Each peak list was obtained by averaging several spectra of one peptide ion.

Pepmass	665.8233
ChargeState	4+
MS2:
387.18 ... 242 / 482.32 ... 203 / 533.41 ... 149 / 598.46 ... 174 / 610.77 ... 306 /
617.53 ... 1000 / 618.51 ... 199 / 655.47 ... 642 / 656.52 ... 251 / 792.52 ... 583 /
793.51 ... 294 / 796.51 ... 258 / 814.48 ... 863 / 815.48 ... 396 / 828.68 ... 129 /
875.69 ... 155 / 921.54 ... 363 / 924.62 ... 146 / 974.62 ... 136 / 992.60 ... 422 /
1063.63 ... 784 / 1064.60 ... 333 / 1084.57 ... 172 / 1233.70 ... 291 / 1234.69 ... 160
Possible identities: {"TLHEWFPC(cam)ENLGIAAEHGYFLR": "90%"}
Modifications: carbamidomethylation on C8; Chemical formula: C123H174N32O33S; Calculated mass: 2659.2642 Da; Intensity explained: 82%; Backbone bonds with an ion: 9 of 21; Order taken from the database: T1-F6, C8-L11, G12-I13, Y19-R22
Ions assigned:
y4: 598.46
y11(2+): 617.53
y5: 655.47
y5+i: 656.52
y6: 792.52
y6+i: 793.51
b6-H2O: 796.51
b6: 814.48
b6+i: 815.48
y15(2+): 875.69
y7: 921.54
y8-H2O: 974.62
y8: 992.60
y9: 1063.63
y9+i: 1064.60
y11: 1233.70
y11+i: 1234.69

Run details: The sample under study is from Zea mays. Fragmentation | HCD. MS2 resolution: low (0.5 m/z tolerance).